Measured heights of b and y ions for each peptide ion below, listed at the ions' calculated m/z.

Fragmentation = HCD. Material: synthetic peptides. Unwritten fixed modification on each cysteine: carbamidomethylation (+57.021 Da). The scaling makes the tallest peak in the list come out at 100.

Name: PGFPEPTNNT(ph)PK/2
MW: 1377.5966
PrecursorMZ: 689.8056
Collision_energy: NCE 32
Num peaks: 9
147.113 21 y1
155.081 100 b2
244.166 36 y2
302.150 61 b3
399.203 8 b4
528.245 35 b5
539.234 15 y9++
851.366 9 y7
1077.461 39 y9

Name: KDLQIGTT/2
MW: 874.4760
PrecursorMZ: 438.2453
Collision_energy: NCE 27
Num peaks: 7
120.066 100 y1
221.113 34 y2
244.129 27 b2
485.272 50 b4
598.356 68 b5
655.377 59 b6
756.425 31 b7

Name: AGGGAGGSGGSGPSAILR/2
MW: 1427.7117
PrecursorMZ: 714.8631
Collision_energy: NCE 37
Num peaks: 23
129.066 10 b2
175.119 32 y1
186.087 13 b3
243.109 47 b4
288.203 20 y2
314.146 12 b5
371.167 4 b6
401.287 16 y3
428.189 2 b7
472.324 10 y4
515.221 2 b8
559.356 6 y5
656.409 33 y6
713.430 50 y7
800.462 30 y8
857.484 37 y9
914.505 84 y10
1001.537 50 y11
1058.559 55 y12
1115.580 100 y13
1186.617 10 y14
1243.639 2 y15
1300.660 1 y16

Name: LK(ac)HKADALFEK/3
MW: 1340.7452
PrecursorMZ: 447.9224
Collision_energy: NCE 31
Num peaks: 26
147.113 72 y1
275.179 17 b4++
276.155 38 y2
284.197 31 b2
310.698 19 b5++
368.211 29 b6++
403.730 35 b7++
421.256 23 b3
423.224 63 y3
460.272 28 b8++
461.256 12 y8++
529.785 100 y9++
533.806 7 b9++
536.308 25 y4
549.351 8 b4
598.327 4 b10++
607.345 39 y5
614.838 71 y10++
620.388 9 b5
722.372 28 y6
735.415 12 b6
793.409 55 y7
806.452 40 b7
919.536 26 b8
921.504 32 y8
1066.604 2 b9

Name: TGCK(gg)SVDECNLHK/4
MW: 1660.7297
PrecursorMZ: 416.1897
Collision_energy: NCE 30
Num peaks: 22
147.113 38 y1
159.076 38 b2
284.172 52 y2
319.107 22 b3
336.168 26 y5++
397.256 14 y3
400.690 29 y6++
431.690 3 b7++
448.551 4 y10+++
458.203 100 y7++
501.894 34 y11+++
507.737 33 y8++
511.299 29 y4
520.901 7 y12+++
551.253 35 y9++
648.277 11 b5
671.329 72 y5
672.322 26 y10++
800.372 32 y6
915.399 77 y7
1014.467 6 y8
1101.499 9 y9